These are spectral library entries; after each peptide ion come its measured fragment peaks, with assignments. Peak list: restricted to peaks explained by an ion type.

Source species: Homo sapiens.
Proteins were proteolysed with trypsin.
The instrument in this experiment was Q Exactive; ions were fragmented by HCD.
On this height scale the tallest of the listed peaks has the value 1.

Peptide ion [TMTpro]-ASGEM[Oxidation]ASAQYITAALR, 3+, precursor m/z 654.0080
101.071=0.11 [Imm-Q]; 102.055=0.08 [Imm-E]; 136.076=0.17 [Imm-Y]; 159.076=0.08 [internal AS]; 175.119=0.34 [y1]; 200.103=0.10 [internal AQ];
244.129=0.09 [internal TAA]; 271.176=0.10 [y2-17]; 277.085=0.12 [internal EM[Oxidation]]; 288.203=0.08 [y2]; 334.106=0.07 [internal GEM[Oxidation]]; 342.213=0.06 [y3-17];
359.239=0.09 [y3]; 376.251=0.28 [b1]; 430.277=0.13 [y4]; 463.283=0.26 [b2]; 520.305=0.35 [b3]; 531.325=0.37 [y5];
621.352=0.14 [a4]; 644.408=0.35 [y6]; 649.347=1.00 [b4]; 732.384=0.10 [b5-64]; 796.382=0.14 [b5]; 807.471=0.40 [y7];
918.504=0.08 [y8-17]; 935.530=0.24 [y8]; 1006.566=0.15 [y9]; 1093.599=0.11 [y10]
Est. probability: 99%